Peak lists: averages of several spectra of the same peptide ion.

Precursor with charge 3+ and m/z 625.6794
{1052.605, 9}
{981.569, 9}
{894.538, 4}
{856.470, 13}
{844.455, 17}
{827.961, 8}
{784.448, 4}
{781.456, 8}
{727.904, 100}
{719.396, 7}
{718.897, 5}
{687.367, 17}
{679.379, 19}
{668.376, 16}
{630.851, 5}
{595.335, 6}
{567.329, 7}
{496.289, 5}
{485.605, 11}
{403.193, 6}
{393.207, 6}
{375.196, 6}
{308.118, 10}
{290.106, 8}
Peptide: YGSLPPAHASLLTAHLAR
How sure: 99%
Mods: none | Formula: C85H135N25O23 | Calculated mass: 1874.0163 Da | Bond coverage: 14 of 17 | Protein match: HMG-Y-related protein A (HMGIY2, Q9FYS5) | Residues: 45-62 | Species: Zea mays | Residues the ladder does not order: H15-R18
Explained peaks:
{1052.605, 9} "y10"
{981.569, 9} "y9"
{894.538, 4} "y8"
{856.470, 13} "y17^2"
{844.455, 17} "?"
{827.961, 8} "y16^2"
{784.448, 4} "y15^2"
{781.456, 8} "y7"
{727.904, 100} "y14^2"
{719.396, 7} "y14-17^2"
{718.897, 5} "y14-18^2"
{687.367, 17} "?"
{679.379, 19} "y13^2"
{668.376, 16} "y6"
{630.851, 5} "y12^2"
{595.335, 6} "y11^2"
{567.329, 7} "y5"
{496.289, 5} "y4"
{485.605, 11} "?"
{403.193, 6} "b4-18"
{393.207, 6} "?"
{375.196, 6} "?"
{308.118, 10} "b3"
{290.106, 8} "b3-18"

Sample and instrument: Sample organism: Zea mays. Fragmented using CID.